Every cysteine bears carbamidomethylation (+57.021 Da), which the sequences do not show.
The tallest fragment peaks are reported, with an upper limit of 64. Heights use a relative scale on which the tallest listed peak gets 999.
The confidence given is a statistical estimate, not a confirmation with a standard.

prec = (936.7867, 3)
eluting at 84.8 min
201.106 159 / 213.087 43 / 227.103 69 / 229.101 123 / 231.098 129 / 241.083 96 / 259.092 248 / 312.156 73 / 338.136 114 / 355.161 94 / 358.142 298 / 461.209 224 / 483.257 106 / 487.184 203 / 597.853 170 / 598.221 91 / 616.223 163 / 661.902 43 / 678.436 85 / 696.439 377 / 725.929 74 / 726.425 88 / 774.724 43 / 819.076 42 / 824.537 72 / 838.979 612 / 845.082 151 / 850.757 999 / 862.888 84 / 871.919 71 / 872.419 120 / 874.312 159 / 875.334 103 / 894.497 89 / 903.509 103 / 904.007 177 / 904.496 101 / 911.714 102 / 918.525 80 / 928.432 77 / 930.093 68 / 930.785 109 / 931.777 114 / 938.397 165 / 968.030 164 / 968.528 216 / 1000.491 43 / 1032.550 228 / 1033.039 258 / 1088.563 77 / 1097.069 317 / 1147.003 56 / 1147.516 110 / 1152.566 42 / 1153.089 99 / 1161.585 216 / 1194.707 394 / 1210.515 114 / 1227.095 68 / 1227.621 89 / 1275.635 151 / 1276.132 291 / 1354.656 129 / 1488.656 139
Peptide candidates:
* EEPMEEEEEPEQKPCLKPTLRPI: very strong, 99%
Mods: only the fixed ones
Calculated mass: 2807.3357 Da
Mass error: +0.9 ppm
From protein: RNA-binding protein 25 (RBM25, P49756)
Position in protein: 598-620
Species: Homo sapiens
Annotated peaks: 696.439 [y6], 824.537 [y7], 1194.707 [y10], 597.853 [y10(2+)], 661.902 [y11(2+)], 725.929 [y12(2+)], 838.979 [y14(2+)], 903.509 [y15(2+)], 968.030 [y16(2+)], 1032.550 [y17(2+)], 1097.069 [y18(2+)], 1161.585 [y19(2+)], 1227.095 [y20(2+)], 1275.635 [y21(2+)], 850.757 [y21(3+)], 259.092 [b2], 487.184 [b4], 616.223 [b5], 874.312 [b7], 678.436 [y6-H2O], 894.497 [y15-H2O(2+)], 1088.563 [y18-NH3(2+)], 1152.566 [y19-H2O(2+)], 1153.089 [y19-NH3(2+)], 241.083 [b2-H2O], 338.136 [b3-H2O], 598.221 [b5-H2O], 1147.003 [b19-H2O(2+)], 231.098 [a2], 930.785 [precursor-H2O(3+)], 201.106 [int(PM-CO)], 227.103 [int(EP)], 229.101 [int(PM)], 355.161 [int(PEQ)], 358.142 [int(EPM)], 483.257 [int(PEQK)], 726.425 [y12(2+) isotope], 904.007 [y15(2+) isotope], 968.528 [y16(2+) isotope], 1276.132 [y21(2+) isotope]

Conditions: Organism(s): Homo sapiens. Conditions of this sample: material: peripheral blood mononuclear cell nuclear extract; treatment: none (nuclear proteome); extract: nuclear extract, FASP digest; method: label-free, SAX fractionation; fraction: SAX pH 3. Spectra were acquired by HCD fragmentation.